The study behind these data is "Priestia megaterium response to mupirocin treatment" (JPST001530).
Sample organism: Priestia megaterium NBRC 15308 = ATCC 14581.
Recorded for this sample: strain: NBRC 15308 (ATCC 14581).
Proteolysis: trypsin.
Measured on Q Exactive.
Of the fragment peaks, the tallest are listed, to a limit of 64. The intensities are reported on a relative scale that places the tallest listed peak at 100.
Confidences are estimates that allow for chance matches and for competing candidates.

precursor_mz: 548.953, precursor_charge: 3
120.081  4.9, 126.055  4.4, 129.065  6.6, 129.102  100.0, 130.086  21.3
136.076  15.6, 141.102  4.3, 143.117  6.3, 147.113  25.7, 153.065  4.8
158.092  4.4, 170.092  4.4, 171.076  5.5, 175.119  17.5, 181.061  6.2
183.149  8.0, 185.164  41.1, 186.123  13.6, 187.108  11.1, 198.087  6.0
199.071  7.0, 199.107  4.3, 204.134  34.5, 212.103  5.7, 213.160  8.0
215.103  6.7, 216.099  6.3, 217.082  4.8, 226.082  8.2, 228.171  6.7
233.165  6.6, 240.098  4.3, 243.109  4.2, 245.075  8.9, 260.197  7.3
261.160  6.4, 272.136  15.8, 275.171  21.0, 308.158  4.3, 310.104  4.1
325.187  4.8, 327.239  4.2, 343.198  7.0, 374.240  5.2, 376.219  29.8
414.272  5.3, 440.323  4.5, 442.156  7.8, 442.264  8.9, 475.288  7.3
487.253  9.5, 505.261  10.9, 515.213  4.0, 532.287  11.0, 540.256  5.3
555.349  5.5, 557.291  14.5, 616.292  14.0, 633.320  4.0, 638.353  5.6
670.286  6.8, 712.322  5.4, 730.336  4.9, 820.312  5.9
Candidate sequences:
  IVKVDVDENQETAGK	secure
Modified residues: none; Formula: C69H117N19O27; Matched intensity: 57%; Cleavages seen: 9 of 14; Species: Priestia megaterium
Matched peaks:
129.102	y1-H2O
130.086	y1-NH3
147.113	y1
185.164	a2
186.123	y2-H2O
187.108	y2-NH3
204.134	y2
213.160	b2
275.171	y3
308.158	y6-H2O(2+)
327.239	int. VKV
343.198	int. KVD
376.219	y4
440.323	b4
442.264	int. VKVD
487.253	y5-H2O
505.261	y5
555.349	b5
616.292	y6-NH3
633.320	y6
730.336	y7-NH3